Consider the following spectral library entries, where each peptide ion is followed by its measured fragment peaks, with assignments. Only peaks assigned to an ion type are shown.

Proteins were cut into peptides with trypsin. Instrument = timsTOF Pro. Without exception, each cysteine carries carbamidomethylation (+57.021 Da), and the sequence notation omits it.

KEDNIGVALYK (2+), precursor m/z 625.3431
310.175: 17 "y2"
373.169: 17 "b3"
400.182: 4 "int(DNIG)"
487.215: 6 "b4"
494.297: 14 "y4"
496.774: 3 "y9 2+"
572.302: 10 "a5"
583.274: 4 "b5-NH3"
600.296: 15 "b5"
616.828: 13 "p-NH3 2+"
640.290: 6 "b6-NH3"
650.387: 28 "y6"
657.319: 11 "b6"
728.395: 6 "a7"
756.386: 27 "b7"
763.471: 17 "y7"
799.428: 5 "a8"
810.392: 6 "b8-NH3"
827.425: 27 "b8"
877.509: 12 "y8"
940.507: 19 "b9"
992.538: 22 "y9"
1103.568: 4 "b10"
1121.585: 22 "y10"
1249.675: 100 "p"
How sure: almost certain

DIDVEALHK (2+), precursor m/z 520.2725
201.123: 17 "a2"
266.158: 10 "y2-H2O"
344.144: 40 "b3"
397.252: 17 "y3"
415.181: 17 "int(DVEA)"
443.212: 6 "b4"
451.225: 5 "int(EALH)"
468.291: 18 "y4"
554.243: 5 "b5-H2O"
597.335: 48 "y5"
793.417: 6 "y7-H2O"
811.429: 100 "y7"
How sure: almost certain